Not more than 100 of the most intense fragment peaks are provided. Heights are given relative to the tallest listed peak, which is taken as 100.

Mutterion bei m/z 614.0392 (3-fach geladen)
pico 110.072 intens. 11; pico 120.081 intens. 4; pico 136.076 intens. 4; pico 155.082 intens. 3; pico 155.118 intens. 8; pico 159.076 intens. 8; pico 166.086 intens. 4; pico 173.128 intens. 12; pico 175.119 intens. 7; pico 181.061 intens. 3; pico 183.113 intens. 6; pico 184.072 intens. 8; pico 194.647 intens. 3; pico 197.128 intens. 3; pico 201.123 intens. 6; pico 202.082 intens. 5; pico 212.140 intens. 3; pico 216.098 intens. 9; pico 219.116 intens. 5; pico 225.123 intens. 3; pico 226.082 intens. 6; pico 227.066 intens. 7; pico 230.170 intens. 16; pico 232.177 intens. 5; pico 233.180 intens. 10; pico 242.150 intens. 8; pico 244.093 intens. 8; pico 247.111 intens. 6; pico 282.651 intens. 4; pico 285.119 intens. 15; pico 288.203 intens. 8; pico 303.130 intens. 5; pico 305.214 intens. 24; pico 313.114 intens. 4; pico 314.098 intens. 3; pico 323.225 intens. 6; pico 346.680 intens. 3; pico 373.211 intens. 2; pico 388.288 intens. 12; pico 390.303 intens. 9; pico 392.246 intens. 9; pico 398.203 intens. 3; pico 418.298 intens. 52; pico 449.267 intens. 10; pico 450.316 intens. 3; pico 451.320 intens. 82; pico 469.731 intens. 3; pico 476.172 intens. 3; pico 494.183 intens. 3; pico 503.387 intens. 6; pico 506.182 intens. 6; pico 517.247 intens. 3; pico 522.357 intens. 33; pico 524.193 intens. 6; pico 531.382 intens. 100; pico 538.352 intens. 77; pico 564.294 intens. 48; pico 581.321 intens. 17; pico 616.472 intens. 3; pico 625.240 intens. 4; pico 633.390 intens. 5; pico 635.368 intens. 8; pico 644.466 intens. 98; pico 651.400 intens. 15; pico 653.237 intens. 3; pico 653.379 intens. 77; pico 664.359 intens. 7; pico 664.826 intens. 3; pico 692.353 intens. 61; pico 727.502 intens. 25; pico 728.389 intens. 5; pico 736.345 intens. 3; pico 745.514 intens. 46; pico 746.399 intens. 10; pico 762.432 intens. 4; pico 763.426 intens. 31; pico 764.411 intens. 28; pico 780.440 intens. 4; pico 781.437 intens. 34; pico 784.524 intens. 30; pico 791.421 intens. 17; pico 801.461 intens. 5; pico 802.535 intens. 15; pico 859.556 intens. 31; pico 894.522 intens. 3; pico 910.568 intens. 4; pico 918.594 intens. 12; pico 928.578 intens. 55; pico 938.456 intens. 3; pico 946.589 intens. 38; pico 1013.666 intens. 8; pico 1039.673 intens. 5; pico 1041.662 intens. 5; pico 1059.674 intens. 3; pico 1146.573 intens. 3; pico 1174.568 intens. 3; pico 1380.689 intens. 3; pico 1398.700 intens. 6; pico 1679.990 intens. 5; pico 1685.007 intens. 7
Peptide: (tmtpro)-LIITGGSLQDSK(tmtpro), 99%
Modified residues: a TMTpro tag on the N-terminus and a TMTpro tag on K12
Monoisotopic mass: 1839.0963 Da
Precursor error: -0.3 ppm
Explained intensity: 65%
Backbone bonds with an ion: 11 of 11
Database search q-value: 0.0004
From protein: Deoxyribonuclease TATDN1 (TATDN1, A0A9F2WA51)
Explained peaks:
* 159.076 = int TG
* 173.128 = int SL-CO
* 183.113 = int SL-H2O
* 184.072 = int GGS-H2O
* 201.123 = int SL
* 202.082 = int GGS
* 216.098 = int TGG
* 242.150 = int LQ
* 244.093 = int QD
* 303.130 = int TGGS
* 305.214 = cleaved tag
* 390.303 = a1
* 418.298 = b1
* 451.320 = y1
* 503.387 = a2
* 531.382 = b2
* 538.352 = y2
* 616.472 = a3
* 635.368 = y3-H2O
* 644.466 = b3
* 653.379 = y3
* 727.502 = b4-H2O
* 745.514 = b4
* 763.426 = y4-H2O
* 764.411 = y4-NH3
* 781.437 = y4
* 784.524 = b5-H2O
* 802.535 = b5
* 859.556 = b6
* 894.522 = y5
* 918.594 = a7
* 928.578 = b7-H2O
* 946.589 = b7
* 1041.662 = b8-H2O
* 1059.674 = b8

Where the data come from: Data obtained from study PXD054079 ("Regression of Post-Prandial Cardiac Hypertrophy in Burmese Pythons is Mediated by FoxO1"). The sample analysed here came from Python bivittatus. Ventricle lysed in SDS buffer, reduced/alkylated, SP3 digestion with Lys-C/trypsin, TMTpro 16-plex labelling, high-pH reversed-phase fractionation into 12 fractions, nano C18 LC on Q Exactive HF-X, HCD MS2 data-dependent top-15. Experimental condition: material: heart ventricle tissue; mixed: pooled feeding timepoints (TMT multiplex). Cleaved with trypsin. Which instrument? Q Exactive HF-X. Multiply charged fragments may be listed at their singly charged m/z, since the data were charge-deconvoluted.